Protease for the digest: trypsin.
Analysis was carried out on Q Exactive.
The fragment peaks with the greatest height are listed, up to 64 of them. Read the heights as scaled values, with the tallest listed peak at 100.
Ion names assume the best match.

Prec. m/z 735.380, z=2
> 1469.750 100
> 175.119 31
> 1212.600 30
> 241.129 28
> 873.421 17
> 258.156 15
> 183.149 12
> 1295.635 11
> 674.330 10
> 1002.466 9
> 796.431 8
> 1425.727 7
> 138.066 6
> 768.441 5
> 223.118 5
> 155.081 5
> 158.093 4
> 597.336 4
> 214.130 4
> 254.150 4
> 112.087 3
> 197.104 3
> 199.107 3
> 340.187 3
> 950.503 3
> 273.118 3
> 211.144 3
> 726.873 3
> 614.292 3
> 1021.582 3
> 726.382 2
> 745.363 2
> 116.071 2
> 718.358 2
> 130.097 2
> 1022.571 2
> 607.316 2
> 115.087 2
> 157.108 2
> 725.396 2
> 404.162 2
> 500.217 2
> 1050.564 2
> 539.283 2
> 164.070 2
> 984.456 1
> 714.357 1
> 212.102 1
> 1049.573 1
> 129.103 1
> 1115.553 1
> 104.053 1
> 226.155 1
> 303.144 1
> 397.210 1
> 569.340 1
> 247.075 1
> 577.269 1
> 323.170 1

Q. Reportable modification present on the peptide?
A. No, none to report.

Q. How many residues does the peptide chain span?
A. 14 amino acid residues.

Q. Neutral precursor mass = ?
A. Computed: 1468.745 Da. Method: (m/z − 1.00728) × 2.

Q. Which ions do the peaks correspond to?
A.
- y1 +R, 175.119
- y5, 577.269
- y6 +P, 674.330
- y7 +A, 745.363
- y9 +GA, 873.421
- y10 +E, 1002.466
- y11 +I, 1115.553
- y12 +P, 1212.600
- b2 +TR, 258.156
- b5 +PIE, 597.336
- b7 +GA, 725.396
- b8 +A, 796.431
- b10 +PG, 950.503
- b11 +V, 1049.573
- b13 +MD, 1295.635
- y1-H2O, 157.108
- y1-NH3, 158.093
- y2-NH3, 273.118
- y3-NH3, 404.162
- y10-H2O, 984.456
- b2-NH3, 241.129
- a5, 569.340
- a11, 1021.582
- precursor-H2O^2, 726.382
- precursor-NH3^2, 726.873
- precursor, 1469.750
- PG internal, 155.081
- PI-CO internal, 183.149
- PI internal, 211.144
- MD internal, 247.075
- PGV internal, 254.150
- PIE internal, 340.187
- PIEG internal, 397.210
- PGVMD internal, 500.217
- PIEGAA internal, 539.283
- imm. M, 104.053
- imm. R-NH3, 112.087

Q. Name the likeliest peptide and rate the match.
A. TRPIEGAAPGVMDR (secure)

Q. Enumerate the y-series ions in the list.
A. y1, y5, y6, y7, y9, y10, y11 and y12.

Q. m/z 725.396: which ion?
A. The ion at m/z 725.396 is b7, corresponding to the first 7 residues (TRPIEGA), charge 1+.